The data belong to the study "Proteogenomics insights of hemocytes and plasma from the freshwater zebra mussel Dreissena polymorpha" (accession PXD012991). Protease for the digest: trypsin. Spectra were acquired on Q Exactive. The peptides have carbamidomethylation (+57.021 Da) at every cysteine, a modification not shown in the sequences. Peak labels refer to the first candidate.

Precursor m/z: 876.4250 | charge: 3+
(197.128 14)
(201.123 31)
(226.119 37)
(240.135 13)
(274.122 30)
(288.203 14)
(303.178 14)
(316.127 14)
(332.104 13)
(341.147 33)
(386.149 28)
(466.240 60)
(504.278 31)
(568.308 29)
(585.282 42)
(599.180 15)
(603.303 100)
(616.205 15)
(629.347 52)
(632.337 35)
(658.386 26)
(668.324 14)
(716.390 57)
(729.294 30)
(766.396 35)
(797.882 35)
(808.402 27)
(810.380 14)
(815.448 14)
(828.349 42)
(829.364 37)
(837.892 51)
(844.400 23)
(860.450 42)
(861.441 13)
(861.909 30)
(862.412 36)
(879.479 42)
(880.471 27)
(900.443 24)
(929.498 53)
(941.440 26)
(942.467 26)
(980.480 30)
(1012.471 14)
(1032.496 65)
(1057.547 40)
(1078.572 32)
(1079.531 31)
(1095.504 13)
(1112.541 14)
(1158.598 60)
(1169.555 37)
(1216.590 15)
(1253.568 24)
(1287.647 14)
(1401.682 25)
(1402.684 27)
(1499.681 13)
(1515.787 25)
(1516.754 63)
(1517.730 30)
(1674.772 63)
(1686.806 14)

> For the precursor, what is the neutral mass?
Multiplying (m/z − 1.00728) by 3 gives a neutral mass of 2626.253 Da.

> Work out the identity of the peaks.
303.18 y2 | 341.15 int PQD | 386.15 b3 | 466.24 y3 | 599.18 b5-NH3 | 603.30 y4 | 616.21 b5 | 668.32 int PQDDIV | 716.39 y5 | 729.29 b6 | 808.40 y13++ | 815.45 y6 | 828.35 b7 | 900.44 y15++ | 929.50 y7 | 941.44 b8 | 1012.47 b9 | 1057.55 y8 | 1112.54 y19-H2O++ | 1158.60 y9 | 1287.65 y10 | 1401.68 y11 | 1402.68 y11 M+1 | 1499.68 y12-NH3 | 1686.81 y14

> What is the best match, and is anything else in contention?
1. CPQDDIVLAVDNETQNVIHYQR (0.99)